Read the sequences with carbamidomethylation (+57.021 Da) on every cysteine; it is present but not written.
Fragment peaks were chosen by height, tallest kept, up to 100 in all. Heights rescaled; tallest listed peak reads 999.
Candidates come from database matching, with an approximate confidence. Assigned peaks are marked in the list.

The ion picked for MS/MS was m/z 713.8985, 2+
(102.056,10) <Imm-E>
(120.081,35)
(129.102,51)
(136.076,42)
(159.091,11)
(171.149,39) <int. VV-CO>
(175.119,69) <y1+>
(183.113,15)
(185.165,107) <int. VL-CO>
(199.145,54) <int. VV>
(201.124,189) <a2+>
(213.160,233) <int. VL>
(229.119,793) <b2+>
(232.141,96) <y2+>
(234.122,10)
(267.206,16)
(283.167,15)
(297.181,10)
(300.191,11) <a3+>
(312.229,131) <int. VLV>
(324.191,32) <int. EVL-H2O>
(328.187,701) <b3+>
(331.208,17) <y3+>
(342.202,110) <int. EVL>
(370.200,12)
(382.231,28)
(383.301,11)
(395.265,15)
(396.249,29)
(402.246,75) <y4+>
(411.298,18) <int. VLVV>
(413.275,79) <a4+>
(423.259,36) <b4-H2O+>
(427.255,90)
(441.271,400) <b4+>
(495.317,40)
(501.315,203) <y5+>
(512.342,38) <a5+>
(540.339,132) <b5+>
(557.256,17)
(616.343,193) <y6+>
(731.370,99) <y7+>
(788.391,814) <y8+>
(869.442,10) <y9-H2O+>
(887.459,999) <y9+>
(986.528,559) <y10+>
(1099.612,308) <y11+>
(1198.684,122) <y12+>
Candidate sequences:
1. VEVLVVGDDVAVGR | 99%
Mods: none
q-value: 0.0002

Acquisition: The analysed material came from Verticillium dahliae JR2. Experimental condition: strain: JR2; material: mycelium; medium: simulated xylem medium; time: 2 days; extract: GFP pull-down eluate. Digestion enzyme: trypsin. The instrument used was Q Exactive HF. Multiply charged fragments may be listed at their singly charged m/z, since the data were charge-deconvoluted.